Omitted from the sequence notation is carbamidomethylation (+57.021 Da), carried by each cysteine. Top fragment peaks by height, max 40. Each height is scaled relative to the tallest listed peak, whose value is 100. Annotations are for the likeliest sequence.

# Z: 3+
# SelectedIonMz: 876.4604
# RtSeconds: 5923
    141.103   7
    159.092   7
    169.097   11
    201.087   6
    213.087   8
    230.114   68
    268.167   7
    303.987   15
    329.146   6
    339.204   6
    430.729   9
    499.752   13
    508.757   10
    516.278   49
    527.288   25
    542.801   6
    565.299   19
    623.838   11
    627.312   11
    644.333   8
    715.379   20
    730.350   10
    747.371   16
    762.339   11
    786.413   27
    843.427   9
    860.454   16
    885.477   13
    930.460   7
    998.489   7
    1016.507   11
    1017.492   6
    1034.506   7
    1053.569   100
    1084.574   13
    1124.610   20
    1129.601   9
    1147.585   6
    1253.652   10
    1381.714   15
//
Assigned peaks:
y6: 516.278
y7 +Q: 644.333
y8 +A: 715.379
y9 +A: 786.413
y10 +V: 885.477
y12 +PA: 1053.569
y12²⁺: 527.288
y13 +A: 1124.610
y14 +E: 1253.652
y16 +GA: 1381.714
b6: 747.371
b7 +I: 860.454
b9 +SS: 1034.506
b10 +L: 1147.585
y7-NH3: 627.312
b6-NH3: 730.350
b7-NH3: 843.427
b8-NH3: 930.460
b9-H2O: 1016.507
b9-NH3: 1017.492
b10-H2O: 1129.601
int. AP-CO: 141.103
int. AP: 169.097
int. AE: 201.087
int. PAV: 268.167
int. GAEA: 329.146
int. APAV: 339.204
Ranking:
1. QQYVDLISSLVGAEAPAVAAQPTGGGK [99%]
Elemental formula: C115H187N31O39
Calculated monoisotopic mass: 2626.3602 Da
Mass error: -0.3 ppm
Bonds covered: 13 of 26
Source protein: Enoyl-CoA delta isomerase 2 (eci2, A0A8M1N0S4)
Protein's organism: Danio rerio
Neutral mass: 2626.359 Da
Stretches of unproven order: Q1-L6, G12-A13, P16-A17, P22-K27

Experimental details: Source organism: Danio rerio. Sample details: material: photoreceptor outer segments (retina); genotype: bbs1 knockout; time: adult, 5 months; extract: sucrose gradient enriched outer segments. Cleaved with trypsin. Instrument = Q Exactive HF; fragmentation = HCD.